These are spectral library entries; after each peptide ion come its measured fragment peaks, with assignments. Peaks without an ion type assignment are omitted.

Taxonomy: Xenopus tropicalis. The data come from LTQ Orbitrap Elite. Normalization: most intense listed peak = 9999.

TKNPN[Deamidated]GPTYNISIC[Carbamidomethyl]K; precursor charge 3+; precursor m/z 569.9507
129.102(6757) "y1-H2O",
130.086(426) "y1-NH3",
133.043(1306) "immonium C(cam)",
136.075(7177) "immonium Y",
147.112(1327) "y1",
200.138(1203) "int. NI-CO",
201.122(1003) "int. IS",
212.102(914) "int. NP",
212.139(911) "b2-H2O",
213.086(488) "int. PN[Deamidated]",
228.133(522) "int. NI",
230.149(2263) "b2",
278.112(904) "int. YN",
289.132(978) "y2-H2O",
307.143(9999) "y2",
327.130(488) "int. NPN[Deamidated]",
327.166(444) "b3-NH3",
344.192(1795) "b3",
361.154(925) "int. SIC[Carbamidomethyl]",
420.229(1964) "y3",
507.258(7792) "y4",
556.276(1073) "b5",
613.291(1623) "b6",
620.344(3576) "y5",
717.358(914) "y6-NH3",
734.384(3764) "y6",
793.379(1477) "b8-H2O",
811.395(1473) "b8",
880.420(395) "y7-NH3",
897.445(1976) "y7",
974.460(509) "b9",
1088.514(873) "b10"
Reliability: 98%